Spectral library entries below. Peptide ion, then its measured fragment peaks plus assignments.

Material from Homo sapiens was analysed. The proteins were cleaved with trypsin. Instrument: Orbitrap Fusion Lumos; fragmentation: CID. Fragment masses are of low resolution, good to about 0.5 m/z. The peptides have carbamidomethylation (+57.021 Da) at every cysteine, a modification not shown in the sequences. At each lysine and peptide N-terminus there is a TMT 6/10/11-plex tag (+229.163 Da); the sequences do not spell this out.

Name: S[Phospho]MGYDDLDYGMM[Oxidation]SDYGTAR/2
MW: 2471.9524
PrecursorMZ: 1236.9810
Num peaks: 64
549.29 3 y5-H2O
567.28 15 y5
748.21 3 b4
765.29 10 b5-H3PO4
783.14 3
863.30 10 b5
880.39 8 b6-H3PO4
898.06 3
978.23 11 b6
993.37 3 b7-H3PO4
1040.44 2
1091.19 2
1104.39 6 y10
1105.29 2 y10 iso1
1108.54 21 b8-H3PO4
1126.51 3
1138.59 5
1147.06 21
1156.13 100
1163.90 2
1164.95 3
1165.80 2
1169.93 3
1171.36 3
1173.69 2
1178.88 6
1195.96 7
1196.77 5
1197.86 8
1198.85 2
1203.40 13
1204.05 6
1204.96 46
1206.34 24 b8
1207.73 4
1210.29 3
1212.48 2
1216.87 2
1219.03 7
1221.50 3
1222.55 2
1249.37 4 y11-H2O
1250.67 2
1267.64 29 y11
1271.46 3 b9-H3PO4
1300.60 2
1369.65 4
1382.58 5 y12
1431.64 6
1477.56 3 y13-H2O
1495.61 14 y13
1496.88 2
1546.66 6
1557.59 2 b11
1575.45 2
1592.73 2 y14-H2O
1610.59 14 y14
1611.46 5 y14 iso1
1725.74 3 y15
1744.78 4
1808.67 10 b14-H3PO4
1842.70 2
1906.58 8 b14
1945.46 2
Certainty: fairly confident
Runners-up: S[Phospho]MGYDDLDYGM[Oxidation]MSDYGTAR (doubtful)

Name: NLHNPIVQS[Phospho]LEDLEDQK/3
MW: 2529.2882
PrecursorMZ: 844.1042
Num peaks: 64
354.86 5
376.25 9 y1
403.43 4
445.93 9
459.74 8 b6 2+
504.31 6 y2
509.59 9 b7 2+
573.54 7
607.77 5 b9-H3PO4 2+
619.39 8 y3
664.46 9 b10-H3PO4 2+
708.33 9 b4 or y10-H3PO4 2+
709.31 4
729.00 14 b11-H3PO4 2+
745.47 7
748.39 11 y4
758.09 5
773.46 4
777.77 8
778.88 17
780.26 7
786.66 15 b12-H3PO4 2+
789.46 6
795.07 5
795.71 9
797.25 7
799.91 6
816.39 5
818.29 5
819.79 16
820.97 5
821.99 4
824.75 14
826.40 19 b12-H2O 2+
827.74 9
828.42 8
829.55 6
831.13 5
832.23 9
835.44 15 b12 2+
861.36 5
862.82 5
863.72 5
891.99 9 b13 2+
896.21 4
902.81 5
907.85 6
909.25 4
918.29 6
947.83 4
956.67 9 b14 2+
961.26 7
965.09 6 b15-H3PO4 2+
976.13 10
977.32 6
994.00 6
999.80 4
1014.70 6
1017.46 5
1018.50 4
1029.31 6
1078.64 4
1083.69 100
1105.55 4 y7
Certainty: confident

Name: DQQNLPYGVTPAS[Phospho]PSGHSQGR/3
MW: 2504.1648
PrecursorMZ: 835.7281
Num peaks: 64
318.15 10
389.36 7
413.36 12 y8 2+
414.78 7
447.78 32 y9-H3PO4 2+
496.81 8 y9 2+
500.23 7
518.19 8
522.79 6
531.93 39 y11-H3PO4 2+ or y10 2+
548.54 10
573.43 18 b8 2+ or a3
580.89 44 y11 2+
582.45 20 y12-H3PO4 2+
597.48 8
622.68 12
631.44 17 y12 2+
632.44 10
633.19 8
641.18 7 y6
673.45 28 b10 2+
715.34 28 b4
716.44 7 b4 iso1
719.17 9
737.96 13
744.24 12
757.40 7 b12 2+
764.41 14
770.49 100
773.52 8
776.32 7
777.51 25
781.57 8
782.48 7
787.02 42
790.96 31 y15 2+
793.02 15
809.32 6
811.83 27
816.41 47
821.27 6
822.30 6
823.66 15
825.25 24 y8
826.51 9
828.30 72 b5
829.48 12 b5 iso1
1045.39 6 y10-H2O
1062.46 40 y11-H3PO4
1063.58 23 y11-H3PO4 iso1
1088.51 15 b7
1089.77 7
1145.50 11 b8
1146.53 6 b8 iso1
1160.42 30 y11
1161.54 15 y11 iso1
1163.49 8 y12-H3PO4
1244.52 17 b9
1245.53 11 b9 iso1
1261.45 6 y12
1345.62 30 b10
1346.56 17 b10 iso1
1347.67 6
1582.84 6 b13-H3PO4
Certainty: fairly confident